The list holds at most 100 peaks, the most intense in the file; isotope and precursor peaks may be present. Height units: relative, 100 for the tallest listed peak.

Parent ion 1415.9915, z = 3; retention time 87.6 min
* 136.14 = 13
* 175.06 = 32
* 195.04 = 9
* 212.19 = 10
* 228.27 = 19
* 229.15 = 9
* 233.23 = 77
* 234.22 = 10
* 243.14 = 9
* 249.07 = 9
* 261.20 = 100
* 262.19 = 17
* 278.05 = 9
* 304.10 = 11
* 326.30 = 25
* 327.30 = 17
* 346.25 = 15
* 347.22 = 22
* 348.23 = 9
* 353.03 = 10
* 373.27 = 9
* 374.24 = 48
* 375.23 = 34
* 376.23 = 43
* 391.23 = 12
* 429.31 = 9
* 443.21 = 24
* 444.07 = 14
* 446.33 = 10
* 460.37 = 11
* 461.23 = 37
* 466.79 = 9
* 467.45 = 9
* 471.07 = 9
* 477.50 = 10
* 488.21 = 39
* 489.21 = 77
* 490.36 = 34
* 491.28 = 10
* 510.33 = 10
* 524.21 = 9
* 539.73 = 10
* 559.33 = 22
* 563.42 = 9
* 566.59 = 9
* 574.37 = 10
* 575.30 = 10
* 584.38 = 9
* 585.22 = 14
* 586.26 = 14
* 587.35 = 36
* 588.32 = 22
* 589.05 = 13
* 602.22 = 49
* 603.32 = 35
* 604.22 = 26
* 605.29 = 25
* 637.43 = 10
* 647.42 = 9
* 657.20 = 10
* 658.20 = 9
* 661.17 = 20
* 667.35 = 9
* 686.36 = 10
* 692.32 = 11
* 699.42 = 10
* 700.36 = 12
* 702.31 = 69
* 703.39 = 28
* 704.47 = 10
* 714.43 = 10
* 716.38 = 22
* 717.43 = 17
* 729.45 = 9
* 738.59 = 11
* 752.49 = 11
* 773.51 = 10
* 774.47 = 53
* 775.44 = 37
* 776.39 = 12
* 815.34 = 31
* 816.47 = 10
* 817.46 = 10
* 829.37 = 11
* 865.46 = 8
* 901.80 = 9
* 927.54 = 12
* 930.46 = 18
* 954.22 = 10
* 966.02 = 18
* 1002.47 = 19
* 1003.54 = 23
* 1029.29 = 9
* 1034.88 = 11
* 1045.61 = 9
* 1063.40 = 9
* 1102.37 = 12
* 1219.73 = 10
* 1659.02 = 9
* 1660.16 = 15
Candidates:
1. LDPYINVDPGTM(ox)SPIQHGEVFVTEDGAETDLDLGHYER (fairly high, 90%)
Mods: oxidation on M12
Elemental formula: C185H277N47O66S
Calculated mass: 4244.9484 Da
Intensity explained: 26%
Bonds covered: 12 of 37
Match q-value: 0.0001
Observed mass: 4244.953 Da
Residues the ladder does not order: L1-Y4, P9-T29, L31-D32, H35-Y36
Ions assigned: 136.14 [imm(Y)] | 175.06 [y1] | 304.10 [y2] | 461.23 [a4] | 489.21 [b4] | 490.36 [b4 iso1] | 559.33 [y9++] | 586.26 [y4-H2O] | 602.22 [b5] | 604.22 [y4] | 661.17 [y5] | 716.38 [b6] | 774.47 [y6] | 815.34 [b7] | 816.47 [b7 iso1] | 930.46 [b8] | 1002.47 [y8] | 1659.02 [y30++]

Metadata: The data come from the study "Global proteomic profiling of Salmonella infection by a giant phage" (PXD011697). In terms of species, the sample is from Salmonella phage SPN3US. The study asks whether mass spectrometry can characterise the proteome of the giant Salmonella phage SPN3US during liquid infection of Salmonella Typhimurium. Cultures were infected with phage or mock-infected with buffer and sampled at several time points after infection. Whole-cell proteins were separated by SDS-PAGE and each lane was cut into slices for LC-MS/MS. Sample conditions: material: cells; medium: M9CA medium with glucose. Digestion was done with trypsin. Acquisition instrument: Orbitrap Fusion Lumos. The fragment scans are low resolution (about ±0.5 m/z).